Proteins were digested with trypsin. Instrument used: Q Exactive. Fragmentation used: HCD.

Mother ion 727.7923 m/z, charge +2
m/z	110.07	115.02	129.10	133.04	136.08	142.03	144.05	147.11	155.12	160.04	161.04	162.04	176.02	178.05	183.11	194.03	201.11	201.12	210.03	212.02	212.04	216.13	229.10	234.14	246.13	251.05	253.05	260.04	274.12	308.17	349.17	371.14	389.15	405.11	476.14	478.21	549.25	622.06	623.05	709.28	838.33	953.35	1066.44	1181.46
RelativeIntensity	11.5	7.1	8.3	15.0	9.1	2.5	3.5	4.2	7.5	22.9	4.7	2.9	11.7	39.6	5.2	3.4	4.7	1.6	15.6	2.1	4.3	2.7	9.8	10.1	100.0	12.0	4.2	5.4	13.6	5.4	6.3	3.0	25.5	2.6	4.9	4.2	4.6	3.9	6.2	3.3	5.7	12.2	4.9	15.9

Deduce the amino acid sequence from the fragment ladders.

For the precursor at m/z 727.7923 in charge state 2+, the neutral mass is 1453.570 Da.

y series read C-terminus first; origin at water plus a proton (19.018):
y1 147.11: +128.09 = K
y2 234.14: +87.03 = S
y3 349.17: +115.03 = D
y4 478.21: +129.04 = E
y5 549.25: +71.04 = A
y6 709.28: +160.03 = C(+57.02)
y7 838.33: +129.05 = E
y8 953.35: +115.02 = D
y9 1066.44: +113.09 = L/I
y10 1181.46: +115.02 = D
Remainder from the last y ion to MH+: 273.12 = possibly C(+57.02) + L/I, or S + W (order not shown)

b ladder as read from the N-terminus, with a proton (1.007) as the base:
b2 274.12: +273.11 = possibly C(+57.02) + L/I, or S + W (order not shown)
b3 389.15: +115.03 = D

Reading, N- to C-terminus: <273.11>DLDEC(+57.02)AEDSK (unresolved stretches are given as masses). L = Leu or Ile.

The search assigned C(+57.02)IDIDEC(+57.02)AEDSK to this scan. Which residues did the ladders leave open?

Gap 273.11 -> C(+57.02)I (273.115)
The peptide's calculated mass is 1453.570 Da.

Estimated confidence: confident, 99%
Peak identities: 147.11 is y1+, 234.14 is y2+, 349.17 is y3+, 478.21 is y4+, 549.25 is y5+, 709.28 is y6+, 838.33 is y7+, 953.35 is y8+, 1066.44 is y9+, 1181.46 is y10+, 274.12 is b2+, 389.15 is b3+, 129.10 is y1-H2O+, 216.13 is y2-H2O+, 371.14 is b3-H2O+, 133.04 is a1+, 246.13 is a2+, 405.11 is internal-DEC(+57.02), 476.14 is internal-DEC(+57.02)A